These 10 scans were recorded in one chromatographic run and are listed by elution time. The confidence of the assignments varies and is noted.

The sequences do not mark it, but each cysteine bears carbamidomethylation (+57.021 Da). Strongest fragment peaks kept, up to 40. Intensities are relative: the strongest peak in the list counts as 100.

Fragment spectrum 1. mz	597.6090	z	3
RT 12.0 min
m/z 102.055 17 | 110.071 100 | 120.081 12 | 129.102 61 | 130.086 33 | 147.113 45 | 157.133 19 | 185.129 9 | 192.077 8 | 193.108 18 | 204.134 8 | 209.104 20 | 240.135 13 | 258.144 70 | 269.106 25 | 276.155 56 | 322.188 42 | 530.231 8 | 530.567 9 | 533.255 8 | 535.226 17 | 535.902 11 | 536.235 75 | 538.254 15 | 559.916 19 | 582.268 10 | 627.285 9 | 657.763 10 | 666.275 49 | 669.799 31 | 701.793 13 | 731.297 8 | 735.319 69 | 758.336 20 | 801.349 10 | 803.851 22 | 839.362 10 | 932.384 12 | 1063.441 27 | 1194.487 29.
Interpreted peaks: 147.113 is y1 +K, 276.155 is y2 +E, 538.254 is y4 +FD, 669.799 is y11(2+), 735.319 is y12(2+) +M, 803.851 is y13(2+) +H, 536.235 is y13(3+), 839.362 is y14(2+) +A, 559.916 is y14(3+), 185.129 is b2 +LA, 322.188 is b3 +H, 627.285 is b11(2+), 758.336 is b13(2+) +FD, 129.102 is y1-H2O, 130.086 is y1-NH3, 258.144 is y2-H2O, 157.133 is a2, 209.104 is internal AH, 269.106 is internal HM, 102.055 is E immonium, 110.071 is H immonium, 120.081 is F immonium
Rank 1: LAHMTARNENDFDEK (99%)
From protein: Mesoderm induction early response protein 1 (MIER1, Q8N108)

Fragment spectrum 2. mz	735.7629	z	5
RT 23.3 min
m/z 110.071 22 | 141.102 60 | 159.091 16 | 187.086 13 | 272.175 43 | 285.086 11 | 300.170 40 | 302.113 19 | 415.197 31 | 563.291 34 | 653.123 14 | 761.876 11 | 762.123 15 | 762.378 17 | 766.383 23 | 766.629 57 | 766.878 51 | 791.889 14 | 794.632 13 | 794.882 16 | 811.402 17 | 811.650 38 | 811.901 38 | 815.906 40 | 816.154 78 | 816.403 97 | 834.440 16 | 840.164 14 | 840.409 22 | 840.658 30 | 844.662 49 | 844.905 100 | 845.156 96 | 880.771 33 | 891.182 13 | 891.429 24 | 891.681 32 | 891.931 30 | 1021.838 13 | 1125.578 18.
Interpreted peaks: 834.440 is y9, 1125.578 is y12 +PGH, 563.291 is y12(2+), 880.771 is y29(3+), 300.170 is b2 +IW, 415.197 is b3 +D, 791.889 is b16-H2O(2+), 272.175 is a2, 110.071 is H immonium, 159.091 is W immonium
Rank 1: IWDPTPSHTPAGAATPGRGDTPGHATPGHGGATSSARK (60%)

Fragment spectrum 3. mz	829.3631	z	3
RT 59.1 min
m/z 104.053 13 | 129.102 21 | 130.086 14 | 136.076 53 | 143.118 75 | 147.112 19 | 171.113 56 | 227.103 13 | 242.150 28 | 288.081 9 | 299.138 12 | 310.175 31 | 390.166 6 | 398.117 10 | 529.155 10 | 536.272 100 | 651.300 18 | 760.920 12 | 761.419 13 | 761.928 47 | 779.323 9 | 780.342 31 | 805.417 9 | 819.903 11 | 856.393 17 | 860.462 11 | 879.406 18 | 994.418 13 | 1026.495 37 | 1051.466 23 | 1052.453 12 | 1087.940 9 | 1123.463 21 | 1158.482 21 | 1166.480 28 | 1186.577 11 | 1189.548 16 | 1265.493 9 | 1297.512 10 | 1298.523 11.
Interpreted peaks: 147.112 is y1 +K, 310.175 is y2 +Y, 536.272 is y4 +PE, 651.300 is y5 +D, 780.342 is y6 +E, 879.406 is y7 +V, 994.418 is y8 +D, 1051.466 is y9 +G, 1166.480 is y10 +D, 1297.512 is y11 +M, 1158.482 is y20(2+), 171.113 is b2 +AV, 242.150 is b3 +A, 1026.495 is b10, 1189.548 is b11 +Y, 129.102 is y1-H2O, 130.086 is y1-NH3, 143.118 is a2, 227.103 is internal PE, 288.081 is internal DGD, 390.166 is internal PEY, 104.053 is M immonium, 136.076 is Y immonium, 1298.523 is y11 isotope
Rank 1: AVAAEQRANDYMDGDVEDPEYK (99%)
From protein: Chromodomain-helicase-DNA-binding protein 9 (CHD9, Q3L8U1)

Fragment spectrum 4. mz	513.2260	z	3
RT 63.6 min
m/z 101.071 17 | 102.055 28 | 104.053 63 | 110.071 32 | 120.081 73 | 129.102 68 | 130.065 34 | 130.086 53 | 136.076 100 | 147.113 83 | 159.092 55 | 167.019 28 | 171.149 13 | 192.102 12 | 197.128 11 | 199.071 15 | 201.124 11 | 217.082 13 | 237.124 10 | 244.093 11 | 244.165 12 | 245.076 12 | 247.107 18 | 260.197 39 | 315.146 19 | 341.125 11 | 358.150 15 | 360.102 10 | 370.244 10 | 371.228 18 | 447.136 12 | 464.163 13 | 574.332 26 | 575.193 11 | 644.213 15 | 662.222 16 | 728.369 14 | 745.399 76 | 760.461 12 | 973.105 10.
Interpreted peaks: 147.113 is y1 +K, 260.197 is y2 +I, 574.332 is y4 +WQ, 745.399 is y6 +GN, 447.136 is b4, 575.193 is b5 +Q, 662.222 is b6 +S, 129.102 is y1-H2O, 130.086 is y1-NH3, 370.244 is y3-H2O, 371.228 is y3-NH3, 728.369 is y6-NH3, 644.213 is b6-H2O, 217.082 is internal N[+0.9840]E-CO, 244.093 is internal DQ, 245.076 is internal N[+0.9840]E, 315.146 is internal WQ, 358.150 is internal GNW, 360.102 is internal N[+0.9840]ED, 101.071 is Q immonium, 102.055 is E immonium, 104.053 is M immonium, 159.092 is W immonium
Rank 1: SN[+0.9840]EDQSMGNWQIK (95%)
From protein: Prelamin-A/C (LMNA, P02545)

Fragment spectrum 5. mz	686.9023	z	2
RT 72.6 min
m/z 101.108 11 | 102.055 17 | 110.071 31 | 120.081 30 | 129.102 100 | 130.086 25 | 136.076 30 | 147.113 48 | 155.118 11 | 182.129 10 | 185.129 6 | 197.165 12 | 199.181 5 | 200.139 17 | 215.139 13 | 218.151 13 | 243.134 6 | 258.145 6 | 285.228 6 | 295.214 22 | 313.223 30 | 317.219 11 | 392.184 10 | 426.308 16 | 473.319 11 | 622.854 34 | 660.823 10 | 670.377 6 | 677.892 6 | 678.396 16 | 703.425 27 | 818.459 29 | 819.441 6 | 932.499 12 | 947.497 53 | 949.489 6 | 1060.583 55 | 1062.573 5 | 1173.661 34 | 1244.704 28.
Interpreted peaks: 147.113 is y1 +K, 317.219 is y3 +LG, 473.319 is y4 +R, 703.425 is y6 +MV, 818.459 is y7 +D, 947.497 is y8 +E, 1060.583 is y9 +L, 1173.661 is y10 +I, 1244.704 is y11 +A, 622.854 is y11(2+), 200.139 is b2 +KA, 313.223 is b3 +I, 426.308 is b4 +L, 670.377 is b6 +ED, 129.102 is y1-H2O, 130.086 is y1-NH3, 182.129 is b2-H2O, 295.214 is b3-H2O, 101.108 is a1, 285.228 is a3, 677.892 is precursor-H2O(2+), 678.396 is precursor-NH3(2+), 185.129 is internal AI, 215.139 is internal LE-CO, 243.134 is internal LE, 102.055 is E immonium
Rank 1: KAILEDMVRLGK (99%)

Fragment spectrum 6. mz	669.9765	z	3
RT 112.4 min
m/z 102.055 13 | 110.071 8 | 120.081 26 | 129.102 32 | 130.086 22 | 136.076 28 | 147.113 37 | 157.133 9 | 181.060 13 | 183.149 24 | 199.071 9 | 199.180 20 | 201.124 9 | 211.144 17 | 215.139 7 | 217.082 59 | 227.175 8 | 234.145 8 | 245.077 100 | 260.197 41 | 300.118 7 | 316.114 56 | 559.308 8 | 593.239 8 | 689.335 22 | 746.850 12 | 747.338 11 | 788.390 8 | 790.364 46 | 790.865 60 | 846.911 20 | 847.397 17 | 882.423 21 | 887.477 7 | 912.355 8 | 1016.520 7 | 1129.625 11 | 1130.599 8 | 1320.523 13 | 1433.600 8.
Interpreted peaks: 147.113 is y1 +K, 260.197 is y2 +L, 559.308 is y5 +PSD, 689.335 is y12(2+), 746.850 is y13(2+) +D, 790.364 is y14(2+) +S, 846.911 is y15(2+) +L, 882.423 is y16(2+) +A, 245.077 is b2 +DE, 316.114 is b3 +A, 129.102 is y1-H2O, 130.086 is y1-NH3, 217.082 is a2, 201.124 is internal LS, 300.118 is internal PSD, 102.055 is E immonium, 120.081 is F immonium, 790.865 is y14(2+) isotope
Rank 1: DEALSDGDDLRDFPSDLK (90%)
From protein: DNA repair protein complementing XP-C cells (XPC, Q01831)

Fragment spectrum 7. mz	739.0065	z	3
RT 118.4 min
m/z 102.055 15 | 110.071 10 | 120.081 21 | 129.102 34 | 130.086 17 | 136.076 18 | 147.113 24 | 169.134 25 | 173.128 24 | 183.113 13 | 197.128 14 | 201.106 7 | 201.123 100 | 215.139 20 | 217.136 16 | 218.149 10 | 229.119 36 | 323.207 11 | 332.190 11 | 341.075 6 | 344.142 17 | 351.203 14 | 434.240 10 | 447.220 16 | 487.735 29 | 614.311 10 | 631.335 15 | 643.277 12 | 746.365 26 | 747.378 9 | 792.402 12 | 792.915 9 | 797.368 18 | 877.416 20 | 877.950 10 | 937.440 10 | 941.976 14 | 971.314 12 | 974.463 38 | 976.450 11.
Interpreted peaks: 147.113 is y1 +K, 332.190 is y3 +AN, 447.220 is y4 +D, 631.335 is y6 +AI, 746.365 is y7 +D, 877.416 is y8 +M, 974.463 is y9 +P, 487.735 is y9(2+), 229.119 is b2 +DL, 344.142 is b3 +D, 129.102 is y1-H2O, 130.086 is y1-NH3, 614.311 is y6-NH3, 201.123 is a2, 169.134 is internal PV-CO, 197.128 is internal PV, 351.203 is internal PGPV, 643.277 is internal PMDAID, 102.055 is E immonium
Rank 1: DLDPGPVTTEDTPMDAIDANK (90%)
From protein: Transport and Golgi organization protein 1 homolog (MIA3, Q5JRA6)

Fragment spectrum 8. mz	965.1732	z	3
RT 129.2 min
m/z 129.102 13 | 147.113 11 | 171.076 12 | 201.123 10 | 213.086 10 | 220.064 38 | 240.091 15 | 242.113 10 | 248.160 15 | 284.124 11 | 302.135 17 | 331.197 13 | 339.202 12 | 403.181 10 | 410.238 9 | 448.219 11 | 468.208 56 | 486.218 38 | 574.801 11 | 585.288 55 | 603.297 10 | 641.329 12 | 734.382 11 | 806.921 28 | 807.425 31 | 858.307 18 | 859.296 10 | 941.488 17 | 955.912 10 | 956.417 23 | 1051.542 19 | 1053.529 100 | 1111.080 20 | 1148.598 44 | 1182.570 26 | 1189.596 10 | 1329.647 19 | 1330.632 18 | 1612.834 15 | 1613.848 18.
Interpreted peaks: 147.113 is y1 +K, 331.197 is y3 +PS, 1051.542 is y10, 1148.598 is y11 +P, 574.801 is y11(2+), 1612.834 is y16, 806.921 is y16(2+), 941.488 is y19(2+) +PAT, 302.135 is b3 +[+42.0106]-STA, 403.181 is b4 +T, 603.297 is b6 +TV, 129.102 is y1-H2O, 213.086 is b2-H2O, 284.124 is b3-H2O, 486.218 is b5-H2O, 585.288 is b6-H2O, 1613.848 is b18-H2O, 201.123 is internal TV, 339.202 is internal VAPA, 807.425 is y16(2+) isotope
Rank 1: [+42.0106]-STATTVAPAGIPATPGPVNPPPPEVSNPSK (90%)
From protein: Bromodomain-containing protein 3 (BRD3, Q15059)

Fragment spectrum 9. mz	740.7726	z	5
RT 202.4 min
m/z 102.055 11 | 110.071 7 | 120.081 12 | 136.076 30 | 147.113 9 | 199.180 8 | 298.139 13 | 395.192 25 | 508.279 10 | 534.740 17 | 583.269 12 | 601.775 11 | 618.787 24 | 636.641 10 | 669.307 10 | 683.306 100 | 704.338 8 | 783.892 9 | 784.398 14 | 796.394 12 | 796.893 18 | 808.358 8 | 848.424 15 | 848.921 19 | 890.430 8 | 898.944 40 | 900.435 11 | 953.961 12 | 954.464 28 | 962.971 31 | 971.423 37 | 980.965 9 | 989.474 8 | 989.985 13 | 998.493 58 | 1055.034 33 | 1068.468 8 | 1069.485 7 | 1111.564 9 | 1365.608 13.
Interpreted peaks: 147.113 is y1 +K, 783.892 is y13(2+), 848.424 is y14(2+) +E, 898.944 is y15(2+) +T, 962.971 is y16(2+) +Q, 998.493 is y17(2+) +A, 1055.034 is y18(2+) +L, 1111.564 is y19(2+) +L, 971.423 is b9, 1068.468 is b10 +P, 534.740 is b10(2+), 583.269 is b11(2+) +P, 618.787 is b12(2+) +A, 1365.608 is b13 +E, 683.306 is b13(2+), 796.394 is b15(2+) +LL, 890.430 is y15-NH3(2+), 953.961 is y16-H2O(2+), 954.464 is y16-NH3(2+), 989.985 is y17-NH3(2+), 298.139 is internal PAE, 395.192 is internal PPAE, 508.279 is internal PPAEL, 102.055 is E immonium, 110.071 is H immonium, 136.076 is Y immonium, 784.398 is y13(2+) isotope, 796.893 is b15(2+) isotope, 848.921 is y14(2+) isotope
Rank 1: YGGQEHLDAPPAELLLAQTEDYVEYSRHGTVIK (90%)
From protein: Pre-mRNA-splicing factor SLU7 (SLU7, O95391)

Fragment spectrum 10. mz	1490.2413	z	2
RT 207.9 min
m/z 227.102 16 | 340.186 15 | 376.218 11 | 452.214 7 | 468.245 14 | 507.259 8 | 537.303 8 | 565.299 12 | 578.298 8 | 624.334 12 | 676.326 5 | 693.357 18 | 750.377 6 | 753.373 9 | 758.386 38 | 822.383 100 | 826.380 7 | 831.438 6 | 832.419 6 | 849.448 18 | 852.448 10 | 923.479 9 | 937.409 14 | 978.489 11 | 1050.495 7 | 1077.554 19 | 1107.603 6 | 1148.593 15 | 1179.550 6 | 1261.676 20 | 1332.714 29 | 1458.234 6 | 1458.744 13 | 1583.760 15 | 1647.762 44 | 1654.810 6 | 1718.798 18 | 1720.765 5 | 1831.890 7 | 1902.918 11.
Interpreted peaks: 376.218 is y3 +TQK, 507.259 is y4 +M, 578.298 is y5 +A, 822.383 is y7 +PM[+15.9949], 937.409 is y8 +D, 1050.495 is y9 +L, 1179.550 is y10 +E, 1647.762 is y14, 1718.798 is y15 +A, 1831.890 is y16 +L, 1902.918 is y17 +A, 452.214 is b5, 565.299 is b6 +L, 693.357 is b7 +Q, 750.377 is b8 +G, 849.448 is b9 +V, 978.489 is b10 +E, 1077.554 is b11 +V, 1148.593 is b12 +A, 1261.676 is b13 +L, 1332.714 is b14 +A, 758.386 is y7-CH4SO, 1583.760 is y14-CH4SO, 676.326 is b7-NH3, 831.438 is b9-H2O, 832.419 is b9-NH3, 537.303 is a6, 1458.234 is precursor-CH4SO(2+), 227.102 is internal PE, 340.186 is internal PEL, 468.245 is internal PELQ, 624.334 is internal PELQGV, 1458.744 is precursor-CH4SO(2+) isotope
Rank 1: GPAPELQGVEVALAPEELELDPM[+15.9949]AMTQK (98%)
From protein: Splicing factor 3B subunit 2 (SF3B2, Q13435)

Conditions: Source organism: Homo sapiens. Experimental condition: method: Q Exactive, LC-MS/MS. Proteins were digested with trypsin. Fragmentation technique: HCD.